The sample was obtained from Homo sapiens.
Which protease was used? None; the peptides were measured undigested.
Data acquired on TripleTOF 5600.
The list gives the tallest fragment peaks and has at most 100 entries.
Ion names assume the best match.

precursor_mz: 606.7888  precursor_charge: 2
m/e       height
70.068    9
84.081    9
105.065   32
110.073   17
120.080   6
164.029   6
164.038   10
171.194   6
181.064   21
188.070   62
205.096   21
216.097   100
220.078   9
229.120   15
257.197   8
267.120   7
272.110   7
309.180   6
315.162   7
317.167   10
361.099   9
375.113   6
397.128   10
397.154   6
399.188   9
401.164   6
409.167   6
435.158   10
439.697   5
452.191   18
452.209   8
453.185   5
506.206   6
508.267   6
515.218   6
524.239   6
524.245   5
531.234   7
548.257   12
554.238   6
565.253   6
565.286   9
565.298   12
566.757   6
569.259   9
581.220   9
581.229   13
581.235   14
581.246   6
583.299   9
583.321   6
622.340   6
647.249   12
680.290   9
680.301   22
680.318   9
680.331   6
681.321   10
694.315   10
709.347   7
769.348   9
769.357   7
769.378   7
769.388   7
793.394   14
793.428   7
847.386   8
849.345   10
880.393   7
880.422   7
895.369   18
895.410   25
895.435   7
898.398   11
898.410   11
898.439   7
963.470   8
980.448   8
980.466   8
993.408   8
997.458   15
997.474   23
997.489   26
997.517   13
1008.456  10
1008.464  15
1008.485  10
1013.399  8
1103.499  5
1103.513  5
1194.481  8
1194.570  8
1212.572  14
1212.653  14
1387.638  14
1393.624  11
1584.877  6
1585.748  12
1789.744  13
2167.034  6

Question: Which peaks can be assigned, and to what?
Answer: imm. H at 110.07 | y1 at 205.10 | b2 at 216.10 | b3 at 315.16 | y4-H2O at 565.29 | y4 at 583.30 | y6 at 769.36 | y7-H2O at 880.39 | y7 at 898.41 | y8-NH3 at 980.45 | y8 at 997.47 | b9 at 1008.49

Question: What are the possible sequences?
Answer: SQVEGEHQLW
Reliability: confident

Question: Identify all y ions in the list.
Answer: y1, y4, y6, y7 and y8.

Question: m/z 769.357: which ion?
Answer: For m/z 769.357, the assignment is y6: the last 6 residues (GEHQLW), charge 1+.

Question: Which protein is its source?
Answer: Centromere protein F (CENPF, P49454), residues 2542 to 2551.

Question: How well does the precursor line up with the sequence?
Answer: We calculate m/z 606.7858, so the error is +4.9 ppm.